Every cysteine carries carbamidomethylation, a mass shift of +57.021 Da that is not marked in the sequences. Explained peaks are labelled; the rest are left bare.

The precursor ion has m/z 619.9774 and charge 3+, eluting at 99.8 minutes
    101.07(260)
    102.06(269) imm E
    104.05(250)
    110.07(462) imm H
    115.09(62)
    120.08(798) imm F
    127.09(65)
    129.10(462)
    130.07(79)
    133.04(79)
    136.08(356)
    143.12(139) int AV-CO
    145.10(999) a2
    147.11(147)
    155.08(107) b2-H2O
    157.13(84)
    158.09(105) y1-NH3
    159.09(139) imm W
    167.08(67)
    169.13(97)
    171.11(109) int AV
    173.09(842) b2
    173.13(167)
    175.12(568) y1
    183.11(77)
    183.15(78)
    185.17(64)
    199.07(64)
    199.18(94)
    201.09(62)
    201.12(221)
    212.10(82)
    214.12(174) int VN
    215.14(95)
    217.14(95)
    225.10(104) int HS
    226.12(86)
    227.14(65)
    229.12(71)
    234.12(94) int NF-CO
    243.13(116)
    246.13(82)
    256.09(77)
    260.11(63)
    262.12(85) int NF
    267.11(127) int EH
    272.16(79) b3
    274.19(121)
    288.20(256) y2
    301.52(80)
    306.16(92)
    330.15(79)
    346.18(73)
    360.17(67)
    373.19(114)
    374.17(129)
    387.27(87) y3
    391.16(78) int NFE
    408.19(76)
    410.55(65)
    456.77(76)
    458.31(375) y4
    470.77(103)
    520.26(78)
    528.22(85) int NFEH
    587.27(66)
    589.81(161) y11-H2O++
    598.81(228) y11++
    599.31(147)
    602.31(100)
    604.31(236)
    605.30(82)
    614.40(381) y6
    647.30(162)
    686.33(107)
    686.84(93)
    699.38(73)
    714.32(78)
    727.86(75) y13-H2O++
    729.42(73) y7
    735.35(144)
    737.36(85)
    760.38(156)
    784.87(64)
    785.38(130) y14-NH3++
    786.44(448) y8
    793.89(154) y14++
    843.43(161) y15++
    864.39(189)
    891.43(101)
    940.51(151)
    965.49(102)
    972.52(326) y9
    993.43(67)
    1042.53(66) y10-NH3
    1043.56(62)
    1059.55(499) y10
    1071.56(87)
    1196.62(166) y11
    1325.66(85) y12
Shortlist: {"TAVNFEHSWGDGVAVLR": "confident, 99%"}
Formula: C83H124N24O25
Precursor mass error: -3.5 ppm
Matched intensity: 56%
Cleavages seen: 13 of 16
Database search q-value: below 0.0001
Neutral mass: 1856.910 Da

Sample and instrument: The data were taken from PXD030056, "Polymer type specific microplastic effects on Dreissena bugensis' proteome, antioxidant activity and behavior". The sample derives from Dreissena rostriformis bugensis. The sample: material: digestive gland. Digested with trypsin. Instrument for these spectra: Q Exactive HF-X.